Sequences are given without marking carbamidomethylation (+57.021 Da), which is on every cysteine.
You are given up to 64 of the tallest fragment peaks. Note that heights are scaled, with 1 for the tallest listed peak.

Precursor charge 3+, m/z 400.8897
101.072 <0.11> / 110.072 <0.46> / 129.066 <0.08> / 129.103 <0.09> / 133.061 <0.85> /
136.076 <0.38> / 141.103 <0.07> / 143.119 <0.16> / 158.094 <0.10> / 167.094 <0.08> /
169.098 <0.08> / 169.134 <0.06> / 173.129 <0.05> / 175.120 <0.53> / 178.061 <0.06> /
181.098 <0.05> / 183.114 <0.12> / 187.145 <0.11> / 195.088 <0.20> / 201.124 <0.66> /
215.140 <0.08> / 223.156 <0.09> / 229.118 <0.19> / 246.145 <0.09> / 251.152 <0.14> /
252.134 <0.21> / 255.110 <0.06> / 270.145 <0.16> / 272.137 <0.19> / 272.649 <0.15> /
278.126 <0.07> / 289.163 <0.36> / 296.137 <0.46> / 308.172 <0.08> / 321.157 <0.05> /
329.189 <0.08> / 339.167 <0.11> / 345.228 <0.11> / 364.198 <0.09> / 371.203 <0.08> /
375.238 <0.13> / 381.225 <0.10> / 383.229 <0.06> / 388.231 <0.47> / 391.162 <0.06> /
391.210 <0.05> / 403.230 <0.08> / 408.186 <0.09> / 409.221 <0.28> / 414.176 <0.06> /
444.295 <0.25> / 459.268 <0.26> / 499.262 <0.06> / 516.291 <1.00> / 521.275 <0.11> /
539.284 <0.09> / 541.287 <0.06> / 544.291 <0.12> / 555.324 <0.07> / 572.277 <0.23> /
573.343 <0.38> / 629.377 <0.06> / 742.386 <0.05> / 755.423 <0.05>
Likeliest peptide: TGHIYLGAVNR
Assignment confidence: very strong
Next best: none found
Molecular formula: C53H85N17O15
Theoretical neutral mass: 1199.6411 Da
Matched intensity: 51%
Bond coverage: 8 of 10
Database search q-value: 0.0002
Order not shown by the fragments: T1-H3
Identified fragments:
101.072 <0.11> GA-CO internal / 110.072 <0.46> immonium H / 129.066 <0.08> GA internal / 129.103 <0.09> ? / 133.061 <0.85> ? /
136.076 <0.38> immonium Y / 141.103 <0.07> ? / 143.119 <0.16> ? / 158.094 <0.10> y1-NH3 / 167.094 <0.08> GH-CO internal /
169.098 <0.08> ? / 169.134 <0.06> ? / 173.129 <0.05> ? / 175.120 <0.53> y1 / 178.061 <0.06> ? /
181.098 <0.05> ? / 183.114 <0.12> ? / 187.145 <0.11> ? / 195.088 <0.20> GH internal / 201.124 <0.66> ? /
215.140 <0.08> ? / 223.156 <0.09> HI-CO internal / 229.118 <0.19> ? / 246.145 <0.09> ? / 251.152 <0.14> HI internal /
252.134 <0.21> ? / 255.110 <0.06> ? / 270.145 <0.16> ? / 272.137 <0.19> y2-NH3 / 272.649 <0.15> ? /
278.126 <0.07> b3-H2O / 289.163 <0.36> y2 / 296.137 <0.46> b3 / 308.172 <0.08> GHI internal / 321.157 <0.05> ? /
329.189 <0.08> ? / 339.167 <0.11> ? / 345.228 <0.11> ? / 364.198 <0.09> ? / 371.203 <0.08> y3-NH3 /
375.238 <0.13> ? / 381.225 <0.10> a4 / 383.229 <0.06> ? / 388.231 <0.47> y3 / 391.162 <0.06> ? /
391.210 <0.05> b4-H2O / 403.230 <0.08> ? / 408.186 <0.09> ? / 409.221 <0.28> b4 / 414.176 <0.06> ? /
444.295 <0.25> ? / 459.268 <0.26> y4 / 499.262 <0.06> y5-NH3 / 516.291 <1.00> y5 / 521.275 <0.11> ? /
539.284 <0.09> ? / 541.287 <0.06> ? / 544.291 <0.12> ? / 555.324 <0.07> ? / 572.277 <0.23> ? /
573.343 <0.38> ? / 629.377 <0.06> y6 / 742.386 <0.05> b7 / 755.423 <0.05> ?

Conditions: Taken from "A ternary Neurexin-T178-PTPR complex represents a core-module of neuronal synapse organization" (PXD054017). Species listed for the study: Mus musculus and Rattus norvegicus. Proteins were subjected to digestion with trypsin. Frag. method: HCD.